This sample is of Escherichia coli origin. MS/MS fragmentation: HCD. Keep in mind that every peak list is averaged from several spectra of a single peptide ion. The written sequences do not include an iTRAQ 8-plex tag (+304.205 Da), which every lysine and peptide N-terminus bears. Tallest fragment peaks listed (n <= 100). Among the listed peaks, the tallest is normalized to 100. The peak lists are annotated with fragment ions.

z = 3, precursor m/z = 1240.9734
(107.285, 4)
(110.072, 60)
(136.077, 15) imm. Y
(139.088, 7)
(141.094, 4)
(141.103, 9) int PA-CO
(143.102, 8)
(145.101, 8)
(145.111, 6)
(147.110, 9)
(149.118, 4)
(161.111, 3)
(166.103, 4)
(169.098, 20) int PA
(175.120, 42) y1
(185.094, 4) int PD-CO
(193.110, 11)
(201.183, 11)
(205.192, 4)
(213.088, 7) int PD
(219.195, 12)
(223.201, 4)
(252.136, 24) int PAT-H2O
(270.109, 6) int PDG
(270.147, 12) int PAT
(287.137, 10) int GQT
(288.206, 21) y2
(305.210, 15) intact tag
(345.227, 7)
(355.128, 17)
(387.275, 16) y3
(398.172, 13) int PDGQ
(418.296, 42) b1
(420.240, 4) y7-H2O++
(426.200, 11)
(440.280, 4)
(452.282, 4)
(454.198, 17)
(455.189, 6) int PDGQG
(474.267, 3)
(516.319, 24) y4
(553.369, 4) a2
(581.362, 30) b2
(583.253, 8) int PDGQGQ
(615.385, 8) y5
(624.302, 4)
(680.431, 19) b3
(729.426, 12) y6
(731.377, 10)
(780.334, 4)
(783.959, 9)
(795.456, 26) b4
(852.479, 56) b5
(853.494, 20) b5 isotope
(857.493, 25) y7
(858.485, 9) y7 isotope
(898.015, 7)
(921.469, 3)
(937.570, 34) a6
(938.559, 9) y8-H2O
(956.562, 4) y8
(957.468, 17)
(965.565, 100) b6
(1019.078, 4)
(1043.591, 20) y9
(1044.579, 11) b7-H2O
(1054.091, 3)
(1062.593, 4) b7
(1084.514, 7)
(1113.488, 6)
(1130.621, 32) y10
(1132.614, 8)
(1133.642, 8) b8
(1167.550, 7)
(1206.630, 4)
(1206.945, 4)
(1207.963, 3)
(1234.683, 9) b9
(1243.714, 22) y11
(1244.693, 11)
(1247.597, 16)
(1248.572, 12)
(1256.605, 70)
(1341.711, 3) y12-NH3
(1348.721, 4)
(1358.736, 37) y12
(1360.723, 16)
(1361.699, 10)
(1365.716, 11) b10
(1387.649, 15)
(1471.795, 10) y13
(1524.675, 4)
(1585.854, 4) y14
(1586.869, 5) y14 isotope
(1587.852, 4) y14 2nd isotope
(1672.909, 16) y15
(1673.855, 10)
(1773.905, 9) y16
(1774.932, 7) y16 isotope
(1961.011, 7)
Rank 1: LYVDGIPATMPDGQGQTSNIDLSSVQNVEVLR
Est. probability: 99%
Competing matches: nothing close
Modified residues: only the fixed ones | Explained intensity: 64% | Cleavages seen: 26 of 31